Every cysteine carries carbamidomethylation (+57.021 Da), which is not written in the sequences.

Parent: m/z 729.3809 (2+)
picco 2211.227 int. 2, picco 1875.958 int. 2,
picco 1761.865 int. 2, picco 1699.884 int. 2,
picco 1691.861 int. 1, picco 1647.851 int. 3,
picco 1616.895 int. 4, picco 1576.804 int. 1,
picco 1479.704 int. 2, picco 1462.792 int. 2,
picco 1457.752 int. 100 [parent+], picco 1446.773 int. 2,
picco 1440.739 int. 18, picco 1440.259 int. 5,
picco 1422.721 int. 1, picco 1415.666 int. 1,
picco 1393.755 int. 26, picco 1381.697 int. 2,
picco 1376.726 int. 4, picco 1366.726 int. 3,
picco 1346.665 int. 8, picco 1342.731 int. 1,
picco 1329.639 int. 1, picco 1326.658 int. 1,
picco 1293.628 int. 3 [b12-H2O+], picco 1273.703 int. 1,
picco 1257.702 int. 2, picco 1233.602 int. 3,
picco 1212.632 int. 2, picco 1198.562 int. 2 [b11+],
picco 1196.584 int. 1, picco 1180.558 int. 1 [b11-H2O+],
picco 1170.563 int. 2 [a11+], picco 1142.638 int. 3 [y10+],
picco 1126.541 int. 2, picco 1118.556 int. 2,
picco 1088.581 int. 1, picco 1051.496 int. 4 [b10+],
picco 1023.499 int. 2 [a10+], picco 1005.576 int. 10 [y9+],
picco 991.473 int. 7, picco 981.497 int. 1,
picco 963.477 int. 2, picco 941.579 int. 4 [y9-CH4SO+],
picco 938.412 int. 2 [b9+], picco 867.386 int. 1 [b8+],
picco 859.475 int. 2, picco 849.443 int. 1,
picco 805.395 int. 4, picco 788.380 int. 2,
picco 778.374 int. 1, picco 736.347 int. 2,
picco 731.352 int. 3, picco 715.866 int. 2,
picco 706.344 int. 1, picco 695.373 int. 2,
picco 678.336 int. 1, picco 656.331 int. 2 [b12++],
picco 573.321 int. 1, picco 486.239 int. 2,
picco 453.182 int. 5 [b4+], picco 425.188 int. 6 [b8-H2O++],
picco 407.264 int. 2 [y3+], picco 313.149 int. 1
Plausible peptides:
1) SNNHPLGM(+15.99)AIFLK - 0.90
Modifications: oxidation on M8
Formula: C65H104N18O18S
Monoisotopic mass: 1456.7497 Da
Mass error: -1.7 ppm
Explained intensity: 51%
Cleavages seen: 7 of 12
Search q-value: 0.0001
From protein: Fatty acid synthase (Fasn, P19096)
Location: 1768-1780
Organism: Mus musculus
Precursor neutral mass: 1456.747 Da
Order taken from the database: S1-N3, P5-M8

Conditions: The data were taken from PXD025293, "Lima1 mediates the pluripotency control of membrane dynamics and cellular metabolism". The sample under study is from Mus musculus. Sample details: treatment: proximity-dependent biotinylation of Lima1 interactors; extract: anti-biotin antibody enrichment of biotinylated peptides. The digest was prepared with trypsin. The measurements were made on timsTOF Pro. Fragment peaks have been charge-reduced to 1+ wherever their charge could be determined.